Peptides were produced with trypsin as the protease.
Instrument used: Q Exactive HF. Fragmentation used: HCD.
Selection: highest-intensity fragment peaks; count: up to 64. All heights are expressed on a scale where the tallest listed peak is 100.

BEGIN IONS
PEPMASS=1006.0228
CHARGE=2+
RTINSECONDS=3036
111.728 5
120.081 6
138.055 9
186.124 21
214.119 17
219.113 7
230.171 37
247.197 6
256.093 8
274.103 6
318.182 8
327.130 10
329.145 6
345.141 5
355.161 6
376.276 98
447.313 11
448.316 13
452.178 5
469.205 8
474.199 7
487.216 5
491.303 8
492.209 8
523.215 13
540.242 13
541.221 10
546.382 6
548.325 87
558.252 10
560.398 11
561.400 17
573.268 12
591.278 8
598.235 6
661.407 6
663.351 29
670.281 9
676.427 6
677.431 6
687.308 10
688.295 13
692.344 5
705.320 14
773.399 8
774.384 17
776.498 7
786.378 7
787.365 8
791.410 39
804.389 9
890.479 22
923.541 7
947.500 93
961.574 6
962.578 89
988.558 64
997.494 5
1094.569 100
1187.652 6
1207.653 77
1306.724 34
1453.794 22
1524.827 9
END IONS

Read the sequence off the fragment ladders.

Taking the precursor at m/z 1006.0228 with its charge of 2+, we get a neutral mass of 2010.031 Da.

y ladder (C-terminus first), start = water + proton (19.018):
y1 376.276: +357.258 = K(+229.16)
y2 491.303: +115.027 = D
y3 548.325: +57.022 = G
y4 663.351: +115.026 = D
y5 791.410: +128.059 = Q
y6 890.479: +99.069 = V
y7 947.500: +57.021 = G
y8 1094.569: +147.069 = F
y9 1207.653: +113.084 = L/I
y10 1306.724: +99.071 = V
y11 1453.794: +147.070 = F
y12 1524.827: +71.033 = A
Intact peptide (MH+) less the final y ion: 486.21 = a stretch that the mass alone does not identify

The b series goes from the N-terminus, and its starting value is a proton (1.007):
b2 214.119: +213.112 = a gap that fits G + R, or N + V (order open)
b3 329.145: +115.026 = D
b5 487.216: +158.071 = a gap that fits A + S, or G + T (order open)
b6 558.252: +71.036 = A
b7 705.320: +147.068 = F
b8 804.389: +99.069 = V

Result: <213.112>D<158.071>AFVLFGVQDGDK[+229.1629], incomplete where a mass is shown. Any L could be I.

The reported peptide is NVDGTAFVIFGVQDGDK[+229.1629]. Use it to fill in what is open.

213.112 Da is NV, whose residues add up to 213.111.
158.071 Da is GT, whose residues add up to 158.069.
Calculated mass 2010.026 Da; observed 2010.031 Da.

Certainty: secure
Peak identities: 376.276 (y1+), 491.303 (y2+), 548.325 (y3+), 663.351 (y4+), 791.410 (y5+), 890.479 (y6+), 947.500 (y7+), 1094.569 (y8+), 1207.653 (y9+), 1306.724 (y10+), 1453.794 (y11+), 1524.827 (y12+), 214.119 (b2+), 329.145 (b3+), 487.216 (b5+), 558.252 (b6+), 705.320 (b7+), 804.389 (b8+), 773.399 (y5-H2O+), 774.384 (y5-NH3+), 469.205 (b5-H2O+), 540.242 (b6-H2O+), 541.221 (b6-NH3+), 687.308 (b7-H2O+), 688.295 (b7-NH3+), 786.378 (b8-H2O+), 787.365 (b8-NH3+), 186.124 (a2+), 219.113 (internal AF), 256.093 (internal DGT-H2O), 274.103 (internal DGT), 318.182 (internal AFV), 345.141 (internal DGTA), 120.081 (Imm-F), 230.171 (tag ion)